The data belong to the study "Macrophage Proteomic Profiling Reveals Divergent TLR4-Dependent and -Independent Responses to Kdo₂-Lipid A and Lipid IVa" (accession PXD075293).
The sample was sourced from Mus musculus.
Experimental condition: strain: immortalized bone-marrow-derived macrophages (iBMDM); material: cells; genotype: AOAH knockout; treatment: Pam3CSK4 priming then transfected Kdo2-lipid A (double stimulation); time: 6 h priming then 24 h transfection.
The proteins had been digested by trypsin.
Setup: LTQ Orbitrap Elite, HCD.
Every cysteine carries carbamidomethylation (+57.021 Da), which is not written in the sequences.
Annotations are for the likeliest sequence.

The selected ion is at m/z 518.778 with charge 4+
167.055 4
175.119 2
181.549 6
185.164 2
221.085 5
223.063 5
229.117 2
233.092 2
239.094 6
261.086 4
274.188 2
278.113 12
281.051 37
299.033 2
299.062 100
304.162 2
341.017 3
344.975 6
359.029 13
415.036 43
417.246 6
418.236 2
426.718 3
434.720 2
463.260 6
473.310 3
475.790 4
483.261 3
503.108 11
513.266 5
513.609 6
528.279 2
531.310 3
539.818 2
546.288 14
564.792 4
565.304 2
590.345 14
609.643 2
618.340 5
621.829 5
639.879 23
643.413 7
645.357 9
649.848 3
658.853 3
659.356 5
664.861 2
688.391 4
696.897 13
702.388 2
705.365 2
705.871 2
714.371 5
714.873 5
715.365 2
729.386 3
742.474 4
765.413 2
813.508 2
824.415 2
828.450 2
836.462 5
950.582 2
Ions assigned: 175.12 = y1, 304.16 = y2, 417.25 = y3, 528.28 = y4-H2O, 546.29 = y4, 621.83 = b11²⁺, 645.36 = y5, 705.37 = b13-H2O²⁺, 705.87 = b13-H2O²⁺ isotope, 714.37 = b13²⁺, 714.87 = b13²⁺ isotope
Match: KLKELEVAESDGQVELER
ID confidence: 90%
Intensity explained: 11% | From protein: Hsp90 co-chaperone Cdc37 (Cdc37, Q61081) | Protein positions: 67-84 | Organism: Mus musculus | Order not fixed by the main ion series: K1-D11, G12-Q13